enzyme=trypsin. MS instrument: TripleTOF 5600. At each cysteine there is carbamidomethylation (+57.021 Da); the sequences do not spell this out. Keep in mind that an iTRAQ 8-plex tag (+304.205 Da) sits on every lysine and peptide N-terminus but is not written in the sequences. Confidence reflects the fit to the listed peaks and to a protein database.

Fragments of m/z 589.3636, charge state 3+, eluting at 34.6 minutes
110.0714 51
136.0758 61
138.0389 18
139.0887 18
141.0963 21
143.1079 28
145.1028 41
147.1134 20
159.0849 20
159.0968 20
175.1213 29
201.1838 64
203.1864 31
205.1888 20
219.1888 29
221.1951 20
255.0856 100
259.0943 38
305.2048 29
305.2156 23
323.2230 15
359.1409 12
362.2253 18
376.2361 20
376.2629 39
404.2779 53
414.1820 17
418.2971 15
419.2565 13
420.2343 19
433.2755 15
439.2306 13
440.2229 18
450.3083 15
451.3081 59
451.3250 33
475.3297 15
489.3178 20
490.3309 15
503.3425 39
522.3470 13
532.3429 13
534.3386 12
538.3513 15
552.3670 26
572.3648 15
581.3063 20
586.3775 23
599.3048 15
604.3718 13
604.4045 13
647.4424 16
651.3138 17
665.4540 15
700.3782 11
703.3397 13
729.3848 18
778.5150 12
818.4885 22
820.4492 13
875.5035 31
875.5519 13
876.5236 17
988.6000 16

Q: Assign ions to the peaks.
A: y1 +K 451.33 | y2 +T 552.37 | y3 +L 665.45 | y7^2 532.34 | b1 +V 404.28 | b2 +V 503.34 | b3 +T 604.40 | b5 +VD 818.49 | b6 +G 875.50 | b7 +I 988.60 | y3-H2O 647.44 | b3-H2O 586.38 | intact tag 305.22

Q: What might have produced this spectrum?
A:
- VVTVDGILLTK (high, 99%)

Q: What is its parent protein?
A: Structural maintenance of chromosomes protein (Ahy_B02g058606, A0A445AEY8), residues 656 to 666.

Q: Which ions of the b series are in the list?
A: b1, b2, b3, b5, b6 and b7.